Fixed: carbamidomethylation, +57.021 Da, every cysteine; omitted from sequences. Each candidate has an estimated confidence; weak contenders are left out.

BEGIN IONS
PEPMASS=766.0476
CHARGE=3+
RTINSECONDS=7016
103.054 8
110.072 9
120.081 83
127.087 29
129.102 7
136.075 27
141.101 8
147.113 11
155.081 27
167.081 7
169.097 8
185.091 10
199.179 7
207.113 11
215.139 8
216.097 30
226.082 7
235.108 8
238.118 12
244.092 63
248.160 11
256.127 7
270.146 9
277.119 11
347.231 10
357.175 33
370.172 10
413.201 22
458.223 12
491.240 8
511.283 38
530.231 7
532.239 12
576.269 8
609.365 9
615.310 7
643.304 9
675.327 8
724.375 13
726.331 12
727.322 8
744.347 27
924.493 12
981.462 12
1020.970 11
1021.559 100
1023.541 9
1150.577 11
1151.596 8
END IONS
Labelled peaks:
- 120.08: immonium F
- 129.10: y1-H2O
- 136.08: immonium Y
- 141.10: internal PA-CO
- 147.11: y1
- 167.08: internal PS-H2O
- 169.10: internal PA
- 185.09: internal PS
- 207.11: internal SF-CO
- 215.14: y4-NH3(2+)
- 216.10: a2
- 226.08: b2-H2O
- 235.11: internal SF
- 238.12: internal PAS-H2O
- 244.09: b2
- 248.16: y2
- 256.13: internal PAS
- 270.15: internal ATP
- 277.12: internal FE
- 347.23: y3
- 357.18: b3
- 413.20: internal PSID
- 458.22: b4
- 511.28: y9(2+)
- 532.24: internal PASFE
- 576.27: internal PSIDY
- 609.37: y5
- 615.31: a7
- 643.30: b7
- 724.38: y6
- 726.33: b8-H2O
- 727.32: b8-NH3
- 744.35: b8
- 924.49: y8
- 981.46: b11-H2O
- 1021.56: y9
- 1150.58: y10
Putative peptide: NEITGGATPASFEPSIDYVVTK
Certainty: very strong
Modified residues: none
Elemental formula: C102H158N24O36
Precursor neutral mass: 2295.121 Da
Order not fixed by the main ion series: N1-E2, G5-A7, P9-F12, S15-I16, Y18-V19

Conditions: Proteins were proteolysed with trypsin. Which instrument and fragmentation? Q Exactive HF and HCD.